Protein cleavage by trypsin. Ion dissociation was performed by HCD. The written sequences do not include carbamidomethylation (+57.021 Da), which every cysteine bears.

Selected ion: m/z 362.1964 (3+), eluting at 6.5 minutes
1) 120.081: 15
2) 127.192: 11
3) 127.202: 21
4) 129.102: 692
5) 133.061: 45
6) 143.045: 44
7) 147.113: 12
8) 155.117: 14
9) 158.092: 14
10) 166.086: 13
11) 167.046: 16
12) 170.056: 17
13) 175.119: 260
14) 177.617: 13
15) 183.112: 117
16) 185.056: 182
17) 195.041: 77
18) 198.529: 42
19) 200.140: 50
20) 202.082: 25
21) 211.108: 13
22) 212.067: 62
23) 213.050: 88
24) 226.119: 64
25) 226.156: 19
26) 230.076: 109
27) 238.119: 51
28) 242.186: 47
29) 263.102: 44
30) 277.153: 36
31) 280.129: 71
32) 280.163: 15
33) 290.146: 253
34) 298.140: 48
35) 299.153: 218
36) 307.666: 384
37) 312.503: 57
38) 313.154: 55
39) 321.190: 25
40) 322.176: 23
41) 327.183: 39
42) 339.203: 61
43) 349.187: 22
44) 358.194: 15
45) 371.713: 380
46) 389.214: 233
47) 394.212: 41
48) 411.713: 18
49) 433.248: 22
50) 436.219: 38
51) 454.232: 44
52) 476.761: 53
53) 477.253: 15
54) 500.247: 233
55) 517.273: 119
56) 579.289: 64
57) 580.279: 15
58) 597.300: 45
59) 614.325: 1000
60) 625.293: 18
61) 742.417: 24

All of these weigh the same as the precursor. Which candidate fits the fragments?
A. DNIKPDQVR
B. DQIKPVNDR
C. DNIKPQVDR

DNIKPQVDR (C). Looking at matched b and y ions, we get 7 for A, 2 for B and 9 for C.

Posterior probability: 0.99
Identified fragments: y1-NH3 at 158.092, y1 at 175.119, a2 at 202.082, b2-H2O at 212.067, b2-NH3 at 213.050, internal PQ at 226.119, internal KP at 226.156, b2 at 230.076, internal IK at 242.186, y2 at 290.146, y5-NH3^2+ at 299.153, y5^2+ at 307.666, y6^2+ at 371.713, y3 at 389.214, b4-NH3 at 454.232, y8-NH3^2+ at 476.761, y4-NH3 at 500.247, y4 at 517.273, y5-NH3 at 597.300, y5 at 614.325, y6 at 742.417